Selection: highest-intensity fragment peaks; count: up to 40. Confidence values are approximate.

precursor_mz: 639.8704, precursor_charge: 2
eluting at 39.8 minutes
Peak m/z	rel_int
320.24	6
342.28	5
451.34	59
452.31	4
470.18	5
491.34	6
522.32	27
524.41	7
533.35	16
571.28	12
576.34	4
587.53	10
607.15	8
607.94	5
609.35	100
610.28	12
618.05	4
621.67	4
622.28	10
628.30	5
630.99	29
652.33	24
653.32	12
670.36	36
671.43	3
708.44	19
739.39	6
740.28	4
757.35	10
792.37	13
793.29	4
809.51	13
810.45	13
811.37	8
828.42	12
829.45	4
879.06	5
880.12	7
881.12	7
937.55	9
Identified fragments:
451.34  y_1 +K[+304.2071]
522.32  y_2 +A
609.35  y_3 +S
708.44  y_4 +V
809.51  y_5 +T
937.55  y_6 +Q
533.35  y_7^2+ +Q
342.28  b_3 +NVQ
470.18  b_4 +Q
571.28  b_5 +T
670.36  b_6 +V
757.35  b_7 +S
828.42  b_8 +A
652.33  b_6-H2O
739.39  b_7-H2O
810.45  b_8-H2O
630.99  p-H2O^2+
610.28  y_3 M+1
671.43  b_6 M+1
829.45  b_8 M+1
Rank 1: NVQQTVSAK[+304.2071] (prob. 99%)
Precursor mass error: -0.1 ppm
Bonds covered: 7 of 8
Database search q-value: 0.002
Organism: Homo sapiens
Neutral mass: 1277.726 Da

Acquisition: The sample is from Homo sapiens. Recorded for this sample: strain: HEK293; material: streptavidin pulldown of cell lysate; extract: biotinylated proteins (BASU proximity labelling, streptavidin enrichment); mixed conditions: ZIKV sfRNA-BoxB or control RNA motif, Zika virus or mock infection. The proteins had been digested by trypsin. MS instrument: Q Exactive HF | fragmentation: CID. Fragment m/z values are accurate only to about 0.5.